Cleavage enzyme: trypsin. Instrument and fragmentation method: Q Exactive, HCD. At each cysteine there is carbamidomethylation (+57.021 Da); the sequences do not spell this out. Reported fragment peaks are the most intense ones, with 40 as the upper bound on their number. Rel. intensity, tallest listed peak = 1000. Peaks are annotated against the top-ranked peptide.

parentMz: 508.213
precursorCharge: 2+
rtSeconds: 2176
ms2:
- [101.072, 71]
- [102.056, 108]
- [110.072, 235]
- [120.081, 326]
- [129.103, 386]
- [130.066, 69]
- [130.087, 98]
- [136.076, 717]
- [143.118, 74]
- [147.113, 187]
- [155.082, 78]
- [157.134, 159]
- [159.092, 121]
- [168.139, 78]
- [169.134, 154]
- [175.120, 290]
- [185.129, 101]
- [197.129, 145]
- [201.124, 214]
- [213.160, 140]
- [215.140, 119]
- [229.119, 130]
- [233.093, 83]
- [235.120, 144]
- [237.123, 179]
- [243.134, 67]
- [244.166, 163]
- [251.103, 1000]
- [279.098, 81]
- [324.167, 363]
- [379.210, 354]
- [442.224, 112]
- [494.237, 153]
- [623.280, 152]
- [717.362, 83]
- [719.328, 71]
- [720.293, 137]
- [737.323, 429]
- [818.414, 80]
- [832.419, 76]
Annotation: 102.056 immonium E; 120.081 immonium F; 136.076 immonium Y; 175.120 y1; 251.103 a2; 279.098 b2; 379.210 y3; 494.237 y4; 623.280 y5; 720.293 y6-NH3; 737.323 y6
Match: DYNEDGFR (99%)
Modifications: none
Calculated mass: 1014.4043 Da
Share of listed intensity explained: 48%
Backbone bonds with an ion: 5 of 7
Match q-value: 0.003
Specificity: one end was not made by the enzyme
Residues whose order the peaks leave open: D1-Y2, G6-F7